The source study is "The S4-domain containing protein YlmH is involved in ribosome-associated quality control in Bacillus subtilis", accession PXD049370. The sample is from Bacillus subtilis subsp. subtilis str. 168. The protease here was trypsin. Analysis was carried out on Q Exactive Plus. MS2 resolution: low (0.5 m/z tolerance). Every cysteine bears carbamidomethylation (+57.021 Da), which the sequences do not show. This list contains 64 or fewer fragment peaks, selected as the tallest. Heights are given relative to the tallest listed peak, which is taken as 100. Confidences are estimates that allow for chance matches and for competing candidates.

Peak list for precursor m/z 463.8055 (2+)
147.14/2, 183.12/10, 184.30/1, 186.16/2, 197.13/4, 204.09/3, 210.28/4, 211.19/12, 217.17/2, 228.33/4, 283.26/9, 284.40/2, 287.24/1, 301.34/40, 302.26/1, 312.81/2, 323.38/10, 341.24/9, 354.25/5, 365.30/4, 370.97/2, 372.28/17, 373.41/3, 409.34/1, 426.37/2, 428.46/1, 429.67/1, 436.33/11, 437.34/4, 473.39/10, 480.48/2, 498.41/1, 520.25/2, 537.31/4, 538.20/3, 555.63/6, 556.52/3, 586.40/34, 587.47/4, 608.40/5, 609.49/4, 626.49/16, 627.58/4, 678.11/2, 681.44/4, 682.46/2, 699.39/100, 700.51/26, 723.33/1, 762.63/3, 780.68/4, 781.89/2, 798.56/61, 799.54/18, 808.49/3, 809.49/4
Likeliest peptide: KVILTAPGK
How sure: high
PTMs: none
Calculated monoisotopic mass: 925.5961 Da
Matched intensity: 83%
Bonds covered: 7 of 8
Protein match: Glyceraldehyde-3-phosphate dehydrogenase 2 (gapB, O34425)
Location: 116-124
Measured neutral mass: 925.596 Da
Peak assignments:
| m/z | ion |
|---|---|
| 204.09 | y2+ |
| 210.28 | b2-H2O+ |
| 211.19 | b2-NH3+ |
| 283.26 | y3-H2O+ |
| 301.34 | y3+ |
| 323.38 | b3-H2O+ |
| 341.24 | b3+ |
| 372.28 | y4+ |
| 373.41 | y4+ 13C |
| 426.37 | a4+ |
| 436.33 | b4-H2O+ |
| 473.39 | y5+ |
| 537.31 | b5-H2O+ |
| 555.63 | b5+ |
| 586.40 | y6+ |
| 587.47 | y6+ 13C |
| 608.40 | b6-H2O+ |
| 626.49 | b6+ |
| 627.58 | b6+ 13C |
| 681.44 | y7-H2O+ |
| 699.39 | y7+ |
| 700.51 | y7+ 13C |
| 762.63 | b8-H2O+ |
| 798.56 | y8+ |
| 799.54 | y8+ 13C |